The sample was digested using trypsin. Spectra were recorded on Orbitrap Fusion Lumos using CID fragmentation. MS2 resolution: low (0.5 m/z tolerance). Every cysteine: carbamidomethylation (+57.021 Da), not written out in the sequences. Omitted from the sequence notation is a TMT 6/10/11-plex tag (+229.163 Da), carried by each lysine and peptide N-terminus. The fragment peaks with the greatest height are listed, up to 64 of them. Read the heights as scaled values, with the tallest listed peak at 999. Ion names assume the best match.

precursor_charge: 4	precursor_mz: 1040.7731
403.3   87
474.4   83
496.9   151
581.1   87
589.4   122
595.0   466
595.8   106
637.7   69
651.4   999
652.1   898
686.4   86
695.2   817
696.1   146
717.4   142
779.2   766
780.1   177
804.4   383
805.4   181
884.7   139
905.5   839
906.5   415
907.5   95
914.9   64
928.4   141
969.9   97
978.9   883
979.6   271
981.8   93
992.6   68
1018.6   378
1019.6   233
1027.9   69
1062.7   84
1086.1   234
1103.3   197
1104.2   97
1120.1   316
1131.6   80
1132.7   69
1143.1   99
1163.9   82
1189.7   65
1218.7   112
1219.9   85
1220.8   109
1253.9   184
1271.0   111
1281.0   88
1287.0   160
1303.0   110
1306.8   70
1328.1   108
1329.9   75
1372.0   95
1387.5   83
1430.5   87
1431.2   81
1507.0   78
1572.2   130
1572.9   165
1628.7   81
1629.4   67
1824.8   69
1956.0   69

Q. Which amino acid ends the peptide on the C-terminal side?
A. Arginine, written R.

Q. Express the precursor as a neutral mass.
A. The expression (m/z − 1.00728) × 4 evaluates to 4159.063 Da.

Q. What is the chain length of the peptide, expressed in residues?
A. It contains 38 residues.

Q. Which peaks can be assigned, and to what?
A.
- 403.3: y(3)+
- 474.4: y(4)+
- 496.9: b(7)++
- 589.4: y(5)+
- 595.0: b(9)++
- 651.4: b(10)++
- 695.2: b(11)++
- 717.4: y(6)+
- 779.2: b(13)++
- 804.4: y(7)+
- 805.4: y(7)+ isotope
- 884.7: b(15)++
- 905.5: y(8)+
- 906.5: y(8)+ isotope
- 928.4: b(16)++
- 978.9: b(17)++
- 992.6: b(7)+
- 1018.6: y(9)+
- 1019.6: y(9)+ isotope
- 1062.7: b(19)++
- 1103.3: y(21)++
- 1131.6: y(10)+
- 1132.7: y(10)+ isotope
- 1218.7: y(11)+
- 1219.9: y(11)+ isotope
- 1271.0: b(23)++
- 1303.0: y(25)++
- 1328.1: b(24)++
- 1430.5: y(28)++
- 1572.2: b(29)++
- 1628.7: b(30)++
- 1956.0: b(17)+

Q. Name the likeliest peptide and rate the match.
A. RPSFSSTPVISPAPNSTPANSNTNSNSSLITSQDAVER
Estimated confidence: very high

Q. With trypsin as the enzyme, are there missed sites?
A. None present.

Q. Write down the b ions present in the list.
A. b7, b9, b10, b11, b13, b15, b16, b17, b19, b23, b24, b29 and b30.

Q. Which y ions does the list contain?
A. y3, y4, y5, y6, y7, y8, y9, y10, y11, y21, y25 and y28.